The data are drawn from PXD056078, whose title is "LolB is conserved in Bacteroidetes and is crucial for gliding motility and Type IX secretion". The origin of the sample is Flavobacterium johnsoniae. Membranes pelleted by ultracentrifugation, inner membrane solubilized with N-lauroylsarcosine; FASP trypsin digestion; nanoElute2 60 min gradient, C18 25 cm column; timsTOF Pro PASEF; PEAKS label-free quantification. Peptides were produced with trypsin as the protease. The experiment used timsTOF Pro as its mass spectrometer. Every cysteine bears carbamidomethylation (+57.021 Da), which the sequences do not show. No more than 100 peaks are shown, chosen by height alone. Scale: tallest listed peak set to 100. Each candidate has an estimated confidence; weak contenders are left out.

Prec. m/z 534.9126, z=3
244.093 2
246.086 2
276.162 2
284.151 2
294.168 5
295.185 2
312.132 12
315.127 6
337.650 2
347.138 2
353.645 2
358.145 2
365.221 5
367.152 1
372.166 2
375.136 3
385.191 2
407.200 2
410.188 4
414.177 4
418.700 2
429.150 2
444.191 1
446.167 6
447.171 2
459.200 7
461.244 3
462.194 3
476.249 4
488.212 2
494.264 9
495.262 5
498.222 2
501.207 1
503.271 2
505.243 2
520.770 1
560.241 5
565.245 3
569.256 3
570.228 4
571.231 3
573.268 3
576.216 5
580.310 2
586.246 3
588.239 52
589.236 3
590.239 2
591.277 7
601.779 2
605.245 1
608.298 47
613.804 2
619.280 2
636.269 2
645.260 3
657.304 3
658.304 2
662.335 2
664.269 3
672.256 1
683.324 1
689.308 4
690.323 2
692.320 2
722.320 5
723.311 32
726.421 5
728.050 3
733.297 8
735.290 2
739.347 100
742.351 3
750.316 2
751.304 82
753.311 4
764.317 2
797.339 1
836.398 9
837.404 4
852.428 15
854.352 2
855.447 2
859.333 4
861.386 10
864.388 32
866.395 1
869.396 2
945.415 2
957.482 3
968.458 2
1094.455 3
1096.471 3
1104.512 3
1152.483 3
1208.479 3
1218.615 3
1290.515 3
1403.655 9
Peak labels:
  365.221 y3
  494.264 y4
  608.298 y5
  739.347 y6
  852.428 y7
  312.132 b3
  459.200 b4
  588.239 b5
  751.304 b6
  864.388 b7
  498.222 b8(2+)
  476.249 y4-H2O
  591.277 y5-NH3
  722.320 y6-NH3
  570.228 b5-H2O
  733.297 b6-H2O
  367.152 b6-H2O(2+)
  723.311 a6
  836.398 a7
  244.093 int(NE)
  372.166 int(SHF)
  375.136 int(MNE)
  414.177 int(HFE)
  501.207 int(SHFE)
  571.231 b5-H2O isotope
  837.404 a7 isotope
Best match: SSHFEYIMNEAFK (high)
Mods: none
Chemical formula: C73H103N17O22S
Calculated monoisotopic mass: 1601.7184 Da
Cleavages seen: 8 of 12
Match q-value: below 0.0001
Observed mass: 1601.716 Da
Residues whose order the peaks leave open: S1-H3, A11-K13